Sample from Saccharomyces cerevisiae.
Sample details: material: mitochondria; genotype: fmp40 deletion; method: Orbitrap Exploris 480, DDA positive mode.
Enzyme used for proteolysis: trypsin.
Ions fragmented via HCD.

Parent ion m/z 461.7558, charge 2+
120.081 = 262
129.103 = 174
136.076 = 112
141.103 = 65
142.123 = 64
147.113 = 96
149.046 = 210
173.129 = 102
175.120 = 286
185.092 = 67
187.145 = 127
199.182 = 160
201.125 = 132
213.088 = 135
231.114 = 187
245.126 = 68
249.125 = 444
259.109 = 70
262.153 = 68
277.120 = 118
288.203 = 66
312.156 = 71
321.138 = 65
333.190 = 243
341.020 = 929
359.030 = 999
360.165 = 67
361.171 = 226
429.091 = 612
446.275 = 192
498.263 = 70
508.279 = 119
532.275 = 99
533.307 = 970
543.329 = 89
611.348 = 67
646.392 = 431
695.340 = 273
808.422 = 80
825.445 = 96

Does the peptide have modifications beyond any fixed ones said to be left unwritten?
No, there is none to report.

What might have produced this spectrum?
EFISLASR
Assignment confidence: 0.99
Other candidates: none in contention

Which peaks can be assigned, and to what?
533.307 → y5
249.125 → a2
646.392 → y6
175.120 → y1
120.081 → imm. F
333.190 → y3
446.275 → y4
277.120 → b2
259.109 → b2-H2O
262.153 → y2
245.126 → y2-NH3

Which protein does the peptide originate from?
Mitofusin FZO1 (FZO1, P38297), residues 353 to 360.

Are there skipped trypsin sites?
None.

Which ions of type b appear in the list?
b2.